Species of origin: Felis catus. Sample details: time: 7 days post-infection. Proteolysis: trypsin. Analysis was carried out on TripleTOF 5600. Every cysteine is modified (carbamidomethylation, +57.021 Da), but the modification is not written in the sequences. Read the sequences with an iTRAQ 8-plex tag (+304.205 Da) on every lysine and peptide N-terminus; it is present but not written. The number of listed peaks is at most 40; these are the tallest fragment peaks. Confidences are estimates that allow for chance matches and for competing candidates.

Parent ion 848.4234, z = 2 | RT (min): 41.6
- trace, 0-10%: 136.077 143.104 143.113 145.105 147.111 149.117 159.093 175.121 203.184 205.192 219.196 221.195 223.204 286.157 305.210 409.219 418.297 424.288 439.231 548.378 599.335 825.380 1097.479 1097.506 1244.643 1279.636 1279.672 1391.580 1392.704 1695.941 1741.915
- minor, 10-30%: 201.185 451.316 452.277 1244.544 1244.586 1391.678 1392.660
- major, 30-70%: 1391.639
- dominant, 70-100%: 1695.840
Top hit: FFGNTWAETYR
P(correct): 99%
Runners-up: none in contention
Molecular formula: C73[13C]7H110N19[15N]O21 | Theoretical neutral mass: 1694.8360 Da | Precursor error: -2.2 ppm | Intensity explained: 43% | Backbone bonds with an ion: 5 of 10 | Protein match: NADP-dependent oxidoreductase domain-containing protein (A0ABI7ZPU9) | Precursor neutral mass: 1694.832 Da
Fragment annotation:
ion	m/z
Y immonium	136.08
W immonium	159.09
y1+	175.12
a1+	424.29
y3+	439.23
b1+	452.28
y6+	825.38
y9+	1097.51
y10+	1244.59
p+	1695.84